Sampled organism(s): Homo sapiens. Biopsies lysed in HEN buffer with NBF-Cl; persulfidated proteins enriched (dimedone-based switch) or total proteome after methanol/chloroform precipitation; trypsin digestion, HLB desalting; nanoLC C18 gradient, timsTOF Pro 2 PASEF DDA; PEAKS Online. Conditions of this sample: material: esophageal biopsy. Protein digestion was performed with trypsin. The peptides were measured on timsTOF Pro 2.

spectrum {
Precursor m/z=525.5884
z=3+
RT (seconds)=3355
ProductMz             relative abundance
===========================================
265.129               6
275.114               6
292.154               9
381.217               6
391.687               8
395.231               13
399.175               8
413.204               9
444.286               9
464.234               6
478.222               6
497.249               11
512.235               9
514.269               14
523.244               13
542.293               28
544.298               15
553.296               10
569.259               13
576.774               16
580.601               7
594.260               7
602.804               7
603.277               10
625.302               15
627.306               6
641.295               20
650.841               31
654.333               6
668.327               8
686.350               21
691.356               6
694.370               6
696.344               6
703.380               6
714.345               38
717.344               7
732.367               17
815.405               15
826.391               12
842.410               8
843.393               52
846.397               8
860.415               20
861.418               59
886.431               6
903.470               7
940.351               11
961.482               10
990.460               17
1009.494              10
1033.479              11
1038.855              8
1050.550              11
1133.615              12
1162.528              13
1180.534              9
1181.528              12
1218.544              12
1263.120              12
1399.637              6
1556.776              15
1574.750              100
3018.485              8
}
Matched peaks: 395.231 [y3]; 542.293 [y4]; 732.367 [y5]; 861.418 [y6]; 990.460 [y7]; 514.269 [b4]; 714.345 [b6]; 843.393 [b7]; 1033.479 [b8]; 1180.534 [b9]; 497.249 [b4-NH3]; 696.344 [b6-H2O]; 413.204 [b7-H2O^2]; 1162.528 [b9-H2O]; 1574.750 [parent]; 1181.528 [b9 iso1]
Candidate sequences:
1. NRKDAEEW[+3.9949]FFTK [very likely]
PTMs: oxidation to kynurenine on W8 | Chemical formula: C71H103N19O22 | Calculated mass: 1573.7525 Da | Mass error: -5.8 ppm | Bonds covered: 6 of 11 | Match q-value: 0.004 | Protein match: Keratin, type I cytoskeletal 14 (KRT14, P02533) | Location: 298-309 | Neutral mass: 1573.743 Da